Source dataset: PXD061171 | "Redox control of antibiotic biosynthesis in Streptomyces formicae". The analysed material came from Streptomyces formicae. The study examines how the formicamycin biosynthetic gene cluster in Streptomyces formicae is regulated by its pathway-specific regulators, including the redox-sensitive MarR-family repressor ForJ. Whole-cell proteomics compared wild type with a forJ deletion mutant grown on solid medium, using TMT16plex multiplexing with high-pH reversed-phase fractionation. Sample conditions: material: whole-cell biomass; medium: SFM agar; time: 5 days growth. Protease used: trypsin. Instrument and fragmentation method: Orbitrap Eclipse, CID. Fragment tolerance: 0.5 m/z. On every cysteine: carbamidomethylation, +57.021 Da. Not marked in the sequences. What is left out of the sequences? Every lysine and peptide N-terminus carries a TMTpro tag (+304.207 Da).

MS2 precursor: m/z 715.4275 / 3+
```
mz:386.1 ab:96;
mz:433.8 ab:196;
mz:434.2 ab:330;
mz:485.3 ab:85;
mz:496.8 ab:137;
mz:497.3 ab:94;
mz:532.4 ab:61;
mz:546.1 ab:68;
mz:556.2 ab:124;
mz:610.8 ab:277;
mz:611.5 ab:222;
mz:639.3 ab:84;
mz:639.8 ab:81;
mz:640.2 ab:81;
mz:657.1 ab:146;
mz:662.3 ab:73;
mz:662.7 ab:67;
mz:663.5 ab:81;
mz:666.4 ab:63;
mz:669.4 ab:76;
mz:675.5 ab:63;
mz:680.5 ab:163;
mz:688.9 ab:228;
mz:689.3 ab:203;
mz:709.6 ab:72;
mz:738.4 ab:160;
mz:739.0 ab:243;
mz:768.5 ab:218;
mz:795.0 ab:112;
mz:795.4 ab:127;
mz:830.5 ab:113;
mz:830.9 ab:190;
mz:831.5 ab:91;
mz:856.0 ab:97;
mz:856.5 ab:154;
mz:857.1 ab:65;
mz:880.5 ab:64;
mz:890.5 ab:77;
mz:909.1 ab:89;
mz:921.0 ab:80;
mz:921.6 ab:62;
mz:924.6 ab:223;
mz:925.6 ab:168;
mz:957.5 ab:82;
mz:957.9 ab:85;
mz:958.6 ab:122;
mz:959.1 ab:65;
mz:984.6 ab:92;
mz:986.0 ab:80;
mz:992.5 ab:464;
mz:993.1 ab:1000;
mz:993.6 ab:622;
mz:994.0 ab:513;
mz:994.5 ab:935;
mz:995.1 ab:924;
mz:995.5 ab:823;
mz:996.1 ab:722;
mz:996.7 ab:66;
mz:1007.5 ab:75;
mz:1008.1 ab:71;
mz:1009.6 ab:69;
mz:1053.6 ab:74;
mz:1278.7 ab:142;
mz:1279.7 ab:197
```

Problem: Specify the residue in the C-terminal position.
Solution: Arginine (R).

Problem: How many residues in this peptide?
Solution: Residues: 15.

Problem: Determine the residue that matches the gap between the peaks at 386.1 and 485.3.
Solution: The step is 99.2; valine (V) has residue mass 99.1 and matches it.

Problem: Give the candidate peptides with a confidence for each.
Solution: EKPQEGVVLAVGPGR
ID confidence: 99%
Also possible: none found

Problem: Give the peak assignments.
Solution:
ion	m/z
y4	386.1
b2^2	433.8
b1 or y9^2	434.2
y5	485.3
y6	556.2
b5^2	610.8
y13^2	639.8
y7	669.4
b7^2	688.9
prec-H2O^3	709.6
b8^2	738.4
y8	768.5
b9^2	795.4
b10^2	830.9
y14^2	856.5
y10	924.6
y10 13C	925.6
b13^2	957.5
y11	1053.6
y13	1278.7